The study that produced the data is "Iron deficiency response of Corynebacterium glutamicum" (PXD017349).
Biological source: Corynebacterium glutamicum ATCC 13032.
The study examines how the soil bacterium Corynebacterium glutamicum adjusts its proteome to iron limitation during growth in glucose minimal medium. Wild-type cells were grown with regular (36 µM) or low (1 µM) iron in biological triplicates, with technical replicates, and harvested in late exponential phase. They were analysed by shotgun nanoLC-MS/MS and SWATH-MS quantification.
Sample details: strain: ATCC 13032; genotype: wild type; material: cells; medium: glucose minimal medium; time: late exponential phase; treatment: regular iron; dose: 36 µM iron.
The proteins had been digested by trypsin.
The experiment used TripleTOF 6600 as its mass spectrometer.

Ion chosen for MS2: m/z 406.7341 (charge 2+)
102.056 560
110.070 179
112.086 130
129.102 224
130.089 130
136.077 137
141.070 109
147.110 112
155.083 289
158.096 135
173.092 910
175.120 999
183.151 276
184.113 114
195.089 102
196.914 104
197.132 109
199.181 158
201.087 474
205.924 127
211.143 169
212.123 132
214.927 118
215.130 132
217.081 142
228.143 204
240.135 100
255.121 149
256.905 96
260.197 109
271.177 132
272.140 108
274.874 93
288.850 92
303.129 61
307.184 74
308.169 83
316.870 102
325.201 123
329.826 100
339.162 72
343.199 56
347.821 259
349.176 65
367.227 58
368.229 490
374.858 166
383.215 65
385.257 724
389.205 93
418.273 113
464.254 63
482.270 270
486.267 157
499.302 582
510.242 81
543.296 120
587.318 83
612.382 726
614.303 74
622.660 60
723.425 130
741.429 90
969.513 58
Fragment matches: [(175.120, "y1"), (385.257, "y3"), (499.302, "y4"), (612.382, "y5"), (741.429, "y6"), (201.087, "b2"), (271.177, "y2-NH3"), (368.229, "y3-NH3"), (482.270, "y4-NH3"), (723.425, "y6-H2O"), (173.092, "a2"), (183.151, "PL-CO internal"), (211.143, "PL internal"), (102.056, "imm. E"), (112.086, "imm. R-NH3")]
Peptide matches: {"AEINPLR": "99%"}
Modified residues: none; Calculated mass: 811.4552 Da; Cleavages seen: 5 of 6; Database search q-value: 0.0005; Source protein: Histidine--tRNA ligase (hisS, Q8NQ07); Protein positions: 207-213; Organism: Corynebacterium glutamicum; Observed mass: 811.454 Da; Residues whose order the peaks leave open: P5-L6